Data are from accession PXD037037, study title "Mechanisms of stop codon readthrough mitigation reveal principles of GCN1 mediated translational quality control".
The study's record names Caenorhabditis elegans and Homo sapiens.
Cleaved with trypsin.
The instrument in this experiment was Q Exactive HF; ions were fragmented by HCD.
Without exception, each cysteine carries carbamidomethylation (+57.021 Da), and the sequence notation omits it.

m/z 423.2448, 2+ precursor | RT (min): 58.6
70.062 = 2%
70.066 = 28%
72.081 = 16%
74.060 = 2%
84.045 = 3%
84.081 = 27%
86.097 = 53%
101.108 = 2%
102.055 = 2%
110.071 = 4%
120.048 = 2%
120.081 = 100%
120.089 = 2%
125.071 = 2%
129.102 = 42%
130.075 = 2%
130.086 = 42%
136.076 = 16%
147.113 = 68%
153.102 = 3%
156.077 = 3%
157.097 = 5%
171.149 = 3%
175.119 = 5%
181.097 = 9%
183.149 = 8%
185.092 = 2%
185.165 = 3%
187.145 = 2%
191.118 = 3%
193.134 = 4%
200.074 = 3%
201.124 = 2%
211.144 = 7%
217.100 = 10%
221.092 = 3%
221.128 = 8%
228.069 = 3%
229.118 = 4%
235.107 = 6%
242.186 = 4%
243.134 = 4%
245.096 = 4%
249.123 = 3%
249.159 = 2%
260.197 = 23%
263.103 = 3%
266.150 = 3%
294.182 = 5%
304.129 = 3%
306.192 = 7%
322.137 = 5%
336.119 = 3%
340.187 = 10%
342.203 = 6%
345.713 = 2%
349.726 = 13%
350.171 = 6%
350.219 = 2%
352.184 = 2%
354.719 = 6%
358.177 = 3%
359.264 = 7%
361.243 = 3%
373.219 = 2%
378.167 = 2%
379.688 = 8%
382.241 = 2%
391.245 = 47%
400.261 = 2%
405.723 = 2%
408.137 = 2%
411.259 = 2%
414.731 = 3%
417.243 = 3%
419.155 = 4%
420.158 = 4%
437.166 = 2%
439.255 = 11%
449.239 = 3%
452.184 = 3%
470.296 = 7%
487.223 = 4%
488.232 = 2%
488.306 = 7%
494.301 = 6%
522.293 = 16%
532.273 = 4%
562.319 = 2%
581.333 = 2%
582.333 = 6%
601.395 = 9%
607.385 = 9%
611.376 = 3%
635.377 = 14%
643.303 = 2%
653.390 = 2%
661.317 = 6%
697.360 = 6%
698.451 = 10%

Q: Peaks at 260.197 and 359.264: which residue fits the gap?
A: The gap amounts to 99.067; the matching residue is valine (V) at residue mass 99.068.

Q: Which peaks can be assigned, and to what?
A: 147.113 (y1+ +K) | 260.197 (y2+ +L) | 359.264 (y3+ +V) | 488.306 (y4+ +E) | 601.395 (y5+ +I) | 698.451 (y6+ +P) | 349.726 (y6++) | 245.096 (b2+ +M[Oxidation]P) | 358.177 (b3+ +I) | 487.223 (b4+ +E) | 129.102 (y1-H2O+) | 130.086 (y1-NH3+) | 242.186 (y2-H2O+) | 470.296 (y4-H2O+) | 181.097 (b2-CH4SO+) | 294.182 (b3-CH4SO+) | 522.293 (b5-CH4SO+) | 635.377 (b6-CH4SO+) | 120.048 (a1+) | 217.100 (a2+) | 391.245 (precursor-CH4SO++) | 414.731 (precursor-NH3++) | 340.187 (int. PIE) | 342.203 (int. IEV) | 439.255 (int. PIEV) | 70.066 (immonium P) | 72.081 (immonium V) | 84.045 (immonium E-H2O) | 84.081 (immonium K-NH3) | 86.097 (immonium L/I) | 101.108 (immonium K) | 102.055 (immonium E)

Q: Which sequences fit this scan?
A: M[Oxidation]PIEVLK
Confidence: very high